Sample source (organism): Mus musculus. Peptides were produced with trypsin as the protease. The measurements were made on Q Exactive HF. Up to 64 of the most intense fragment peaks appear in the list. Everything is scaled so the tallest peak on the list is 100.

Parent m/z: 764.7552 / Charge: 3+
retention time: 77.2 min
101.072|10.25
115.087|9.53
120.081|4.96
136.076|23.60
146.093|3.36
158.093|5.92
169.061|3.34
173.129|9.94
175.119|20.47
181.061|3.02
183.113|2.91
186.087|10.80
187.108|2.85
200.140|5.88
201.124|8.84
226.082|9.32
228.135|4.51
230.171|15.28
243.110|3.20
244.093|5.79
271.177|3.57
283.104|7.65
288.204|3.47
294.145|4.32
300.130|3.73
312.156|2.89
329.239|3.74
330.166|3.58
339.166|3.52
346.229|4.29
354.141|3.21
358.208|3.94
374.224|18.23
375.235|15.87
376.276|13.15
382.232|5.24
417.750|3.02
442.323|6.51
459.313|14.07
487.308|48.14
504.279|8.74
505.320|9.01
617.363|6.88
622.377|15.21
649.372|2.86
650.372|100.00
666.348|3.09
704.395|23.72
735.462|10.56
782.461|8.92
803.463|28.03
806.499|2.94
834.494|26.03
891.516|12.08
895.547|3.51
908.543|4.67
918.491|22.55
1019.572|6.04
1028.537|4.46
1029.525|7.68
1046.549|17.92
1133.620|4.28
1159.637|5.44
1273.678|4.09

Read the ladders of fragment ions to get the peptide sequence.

From precursor m/z 764.7552 and charge 3+, the neutral mass comes to 2291.244 Da.

Start at 19.018 (water plus a proton) and follow the y series from the C-terminus:
y1 175.119: +156.101 = R
y2 288.204: +113.085 = L/I
y3 375.235: +87.031 = S
y4 504.279: +129.044 = E
y5 617.363: +113.084 = L/I
y6 704.395: +87.032 = S
y7 803.463: +99.068 = V
y8 918.491: +115.028 = D
y9 1046.549: +128.058 = Q
y10 1159.637: +113.088 = L/I
y11 1273.678: +114.041 = N
MH+ - last y ion: 1018.57 = a stretch that the mass alone does not identify

b series, N-terminal end first, starting from the mass of a proton (1.007):
b2 374.224: +373.217 = a gap, perhaps G + S, after taking off the terminal +229.16
b3 487.308: +113.084 = L/I
b4 650.372: +163.064 = Y
b6 834.494: +184.122 = a gap, perhaps A + L/I
b7 891.516: +57.022 = G
b8 1019.572: +128.056 = Q
b9 1133.620: +114.048 = N

What the steps support is <gap 373.217>LY<gap 184.122>GQNLQDVSLESLR; they leave the rest open. Mass does not tell L from I, so L stands for either.

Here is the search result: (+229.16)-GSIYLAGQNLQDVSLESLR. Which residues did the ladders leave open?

Gap 373.217 -> (+229.16)-GS (373.216)
Gap 184.122 -> LA (184.121)
Total: 2291.232 Da calculated, 2291.244 Da from the precursor.

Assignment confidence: secure
Assigned peaks:
ion	m/z
immonium Q	101.072
immonium Y	136.076
y1-NH3	158.093
int(SI-CO)	173.129
y1	175.119
int(SI-H2O)	183.113
int(GQ)	186.087
int(VS)	187.108
int(NL-CO)	200.140
int(SI)	201.124
int(NL)	228.135
cleaved tag	230.171
int(QN)	243.110
int(QD)	244.093
y2-NH3	271.177
y2	288.204
int(GQN)	300.130
int(SLE-H2O)	312.156
int(SLE)	330.166
a2	346.229
y3-NH3	358.208
b2	374.224
y3	375.235
a3	459.313
b3	487.308
y4	504.279
y5	617.363
a4	622.377
b4	650.372
y6	704.395
y7	803.463
a6	806.499
b6	834.494
b7	891.516
y8	918.491
b8	1019.572
y9-H2O	1028.537
y9-NH3	1029.525
y9	1046.549
b9	1133.620
y10	1159.637
y11	1273.678